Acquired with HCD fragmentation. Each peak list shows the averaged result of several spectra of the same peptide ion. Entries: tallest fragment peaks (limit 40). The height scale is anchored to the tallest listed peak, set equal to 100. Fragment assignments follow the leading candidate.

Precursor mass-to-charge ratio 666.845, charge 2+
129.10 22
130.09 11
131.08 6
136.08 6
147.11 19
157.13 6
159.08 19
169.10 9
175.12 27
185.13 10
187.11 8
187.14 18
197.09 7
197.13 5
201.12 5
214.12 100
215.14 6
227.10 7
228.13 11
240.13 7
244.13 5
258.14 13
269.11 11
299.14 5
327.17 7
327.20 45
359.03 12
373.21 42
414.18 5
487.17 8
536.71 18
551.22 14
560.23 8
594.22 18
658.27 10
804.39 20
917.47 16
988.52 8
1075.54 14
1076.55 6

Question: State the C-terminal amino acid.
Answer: Residue: lysine (K).

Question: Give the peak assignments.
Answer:
147.11  y1
373.21  y3
804.39  y7
917.47  y8
988.52  y9
1075.54  y10
159.08  b2
258.14  b3
129.10  y1-H2O
130.09  y1-NH3
240.13  b3-H2O
327.17  b4-H2O
131.08  a2
244.13  internal GVS
1076.55  y10 M+1

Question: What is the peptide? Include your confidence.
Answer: {"TGVSALGC[Carbamidomethyl]TLPEK": "85%", "TGVSAIGC[Carbamidomethyl]TLPEK": "15%"}

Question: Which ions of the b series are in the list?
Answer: b2 and b3.

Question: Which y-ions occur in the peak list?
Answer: y1, y3, y7, y8, y9 and y10.

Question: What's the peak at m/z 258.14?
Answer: m/z: 258.14 | Ion: b3 | Description: the first 3 residues (TGV), charge 1+